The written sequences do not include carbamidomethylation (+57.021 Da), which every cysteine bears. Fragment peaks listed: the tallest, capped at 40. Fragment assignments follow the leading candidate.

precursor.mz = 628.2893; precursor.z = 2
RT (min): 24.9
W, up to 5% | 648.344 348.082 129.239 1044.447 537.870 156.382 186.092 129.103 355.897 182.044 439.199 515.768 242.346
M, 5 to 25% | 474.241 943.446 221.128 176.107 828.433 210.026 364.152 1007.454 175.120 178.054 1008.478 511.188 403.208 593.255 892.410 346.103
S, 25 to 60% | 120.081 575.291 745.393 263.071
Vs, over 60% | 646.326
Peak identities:
175.12	y1
403.21	y3
474.24	y4
575.29	y5
646.33	y6
745.39	y7
1007.45	y9
364.15	b3
511.19	b4
828.43	y8-CH4SO
221.13	a2
263.07	internal DM(+15.99)
120.08	F immonium
Peptide call: FTDM(+15.99)VATANNR [very high, 99%]
Modified residues: oxidation on M4 | Elemental formula: C51H82N16O19S | Error: -1.8 ppm | Matched intensity: 73% | Bond coverage: 8 of 10 | Protein match: Chitotriosidase-1 (CHIT1, Q13231) | Residues: 106-116 | Order taken from the database: F1-T2

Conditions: Origin (species): Homo sapiens. The sample: material: cerebrospinal fluid; method: label-free nanoLC-MS/MS, Q Exactive DDA Top12. Fragmentation type: HCD.